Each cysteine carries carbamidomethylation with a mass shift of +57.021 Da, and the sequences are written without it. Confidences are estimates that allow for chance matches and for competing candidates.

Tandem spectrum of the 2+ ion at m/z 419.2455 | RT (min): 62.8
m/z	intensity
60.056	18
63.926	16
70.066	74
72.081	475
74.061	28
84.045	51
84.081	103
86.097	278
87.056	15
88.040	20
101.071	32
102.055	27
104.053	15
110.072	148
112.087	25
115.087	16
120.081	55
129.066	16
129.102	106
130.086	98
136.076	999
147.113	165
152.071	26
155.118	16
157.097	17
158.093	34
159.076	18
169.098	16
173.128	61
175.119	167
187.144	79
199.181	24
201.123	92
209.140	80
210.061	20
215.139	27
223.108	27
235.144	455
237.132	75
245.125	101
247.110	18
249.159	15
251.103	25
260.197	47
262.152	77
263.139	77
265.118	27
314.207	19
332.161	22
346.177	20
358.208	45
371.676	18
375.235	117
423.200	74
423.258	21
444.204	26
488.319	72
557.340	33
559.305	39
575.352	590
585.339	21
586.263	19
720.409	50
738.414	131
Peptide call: VYSIISR (confidence 0.99)
Modifications: none | Molecular formula: C38H64N10O11 | Precursor error: +1.0 ppm | Intensity explained: 69% | Cleavages seen: 6 of 6 | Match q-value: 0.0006 | Protein match: Disks large homolog 1 (dlg-1, G5ECY0) | Residues whose order the peaks leave open: none
Labelled peaks: 72.08 (imm(V)), 86.10 (imm(L/I)), 112.09 (imm(R-NH3)), 136.08 (imm(Y)), 158.09 (y1-NH3+), 173.13 (internal SI-CO), 175.12 (y1+), 201.12 (internal SI), 223.11 (internal YS-CO), 235.14 (a2+), 245.13 (b2-H2O+), 251.10 (internal YS), 262.15 (y2+), 263.14 (b2+), 314.21 (internal SII), 332.16 (b3-H2O+), 358.21 (y3-NH3+), 375.24 (y3+), 488.32 (y4+), 557.34 (y5-H2O+), 575.35 (y5+), 720.41 (y6-H2O+), 738.41 (y6+)

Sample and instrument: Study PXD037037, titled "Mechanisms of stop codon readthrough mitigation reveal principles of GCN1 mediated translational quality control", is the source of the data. Species in the dataset: Caenorhabditis elegans and Homo sapiens. Proteins were digested with trypsin. Instrument and fragmentation method: Q Exactive HF, HCD.